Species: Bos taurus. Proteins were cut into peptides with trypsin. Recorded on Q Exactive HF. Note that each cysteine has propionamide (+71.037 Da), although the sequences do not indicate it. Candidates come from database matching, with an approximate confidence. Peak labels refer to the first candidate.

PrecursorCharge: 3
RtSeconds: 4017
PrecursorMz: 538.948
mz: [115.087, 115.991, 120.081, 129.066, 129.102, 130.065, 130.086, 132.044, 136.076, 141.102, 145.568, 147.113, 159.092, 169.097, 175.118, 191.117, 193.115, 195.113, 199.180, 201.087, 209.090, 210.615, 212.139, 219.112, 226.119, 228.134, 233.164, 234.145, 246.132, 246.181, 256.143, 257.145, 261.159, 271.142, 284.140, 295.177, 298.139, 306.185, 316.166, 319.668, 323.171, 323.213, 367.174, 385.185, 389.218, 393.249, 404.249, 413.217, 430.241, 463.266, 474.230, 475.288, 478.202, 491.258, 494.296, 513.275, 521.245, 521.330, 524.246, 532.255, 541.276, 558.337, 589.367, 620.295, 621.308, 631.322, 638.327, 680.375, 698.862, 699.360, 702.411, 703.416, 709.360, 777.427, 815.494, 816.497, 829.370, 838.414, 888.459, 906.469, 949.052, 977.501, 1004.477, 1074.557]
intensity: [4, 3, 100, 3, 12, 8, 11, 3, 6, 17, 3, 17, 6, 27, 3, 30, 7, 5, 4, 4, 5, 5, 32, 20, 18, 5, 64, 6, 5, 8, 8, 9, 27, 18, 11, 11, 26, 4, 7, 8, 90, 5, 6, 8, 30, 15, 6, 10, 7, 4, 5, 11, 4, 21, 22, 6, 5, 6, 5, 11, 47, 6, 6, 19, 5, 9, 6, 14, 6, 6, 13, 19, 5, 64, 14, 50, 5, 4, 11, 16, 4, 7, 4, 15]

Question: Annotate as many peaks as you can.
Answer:
m/z 147.113: y1 +K
m/z 246.181: y2 +V
m/z 393.249: y3 +F
m/z 494.296: y4 +T
m/z 680.375: y5 +W
m/z 777.427: y6 +P
m/z 389.218: y6++
m/z 906.469: y7 +E
m/z 977.501: y8 +A
m/z 1074.557: y9 +P
m/z 698.862: y12++ +PPQ
m/z 219.112: b2 +FA
m/z 316.166: b3 +P
m/z 413.217: b4 +P
m/z 541.276: b5 +Q
m/z 638.327: b6 +P
m/z 709.360: b7 +A
m/z 838.414: b8 +E
m/z 129.102: y1-H2O
m/z 130.086: y1-NH3
m/z 888.459: y7-H2O
m/z 524.246: b5-NH3
m/z 191.117: a2
m/z 141.102: AP-CO internal
m/z 169.097: AP internal
m/z 195.113: PP internal
m/z 201.087: AE internal
m/z 226.119: PQ internal
m/z 256.143: PW-CO internal
m/z 284.140: PW internal
m/z 298.139: PAE internal
m/z 323.171: PPQ internal
m/z 367.174: PWT-H2O internal
m/z 385.185: PWT internal
m/z 491.258: PPQPA internal
m/z 532.255: PWTF internal
m/z 631.322: PWTFV internal
m/z 120.081: Imm-F
m/z 159.092: Imm-W
m/z 699.360: y12++ 13C

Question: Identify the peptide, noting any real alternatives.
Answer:
1) FAPPQPAEPWTFVK - 99%
Likely also present: FLLNLAVASK/2 at m/z 538.33, with y2 234.145, b2 261.159, y4 404.249, y5 475.288, y7 702.411, y8 815.494